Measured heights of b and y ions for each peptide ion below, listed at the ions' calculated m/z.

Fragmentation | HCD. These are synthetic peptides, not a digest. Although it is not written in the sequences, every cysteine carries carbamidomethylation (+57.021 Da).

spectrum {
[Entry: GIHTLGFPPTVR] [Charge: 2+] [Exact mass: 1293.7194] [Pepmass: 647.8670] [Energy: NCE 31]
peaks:
175.119	28 = y1
274.187	3 = y2
290.166	27 = b6++
308.172	36 = b3
409.219	27 = b4
472.288	4 = y4
522.303	5 = b5
562.814	33 = y10++
569.341	53 = y5
579.325	7 = b6
716.409	16 = y6
726.393	9 = b7
773.430	100 = y7
886.515	61 = y8
987.562	79 = y9
1124.621	5 = y10
}

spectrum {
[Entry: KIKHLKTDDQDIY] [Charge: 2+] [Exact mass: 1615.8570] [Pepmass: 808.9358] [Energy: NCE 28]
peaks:
182.081	9 = y1
242.186	3 = b2
295.165	2 = y2
370.281	7 = b3
507.340	4 = b4
540.314	2 = b9++
604.343	7 = b10++
620.424	8 = b5
661.857	55 = b11++
688.346	4 = y11++
718.399	100 = b12++
748.519	4 = b6
964.594	3 = b8
997.447	3 = y8
1079.621	6 = b9
1110.531	3 = y9
1247.590	4 = y10
1375.685	3 = y11
}

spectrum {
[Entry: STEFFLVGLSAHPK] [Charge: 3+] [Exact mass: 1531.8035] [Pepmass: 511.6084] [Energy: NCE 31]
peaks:
147.113	12 = y1
189.087	22 = b2
191.116	3 = y3++
244.166	25 = y2
270.150	4 = y5++
318.130	7 = b3
326.692	5 = y6++
355.203	10 = y7++
381.224	8 = y3
404.737	8 = y8++
452.262	11 = y4
461.279	5 = y9++
465.198	9 = b4
534.814	13 = y10++
539.294	50 = y5
608.348	8 = y11++
612.266	11 = b5
652.378	16 = y6
672.869	7 = y12++
709.399	100 = y7
723.393	2 = y13++
725.350	7 = b6
808.468	36 = y8
921.552	10 = y9
1068.620	5 = y10
}

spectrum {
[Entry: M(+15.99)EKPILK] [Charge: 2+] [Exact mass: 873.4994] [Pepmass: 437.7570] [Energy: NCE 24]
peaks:
147.113	100 = y1
235.670	6 = y4++
260.197	27 = y2
277.085	16 = b2
364.239	3 = y6++
364.704	2 = b6++
373.281	3 = y3
405.180	11 = b3
470.334	45 = y4
598.429	24 = y5
615.317	34 = b5
727.471	11 = y6
728.401	58 = b6
}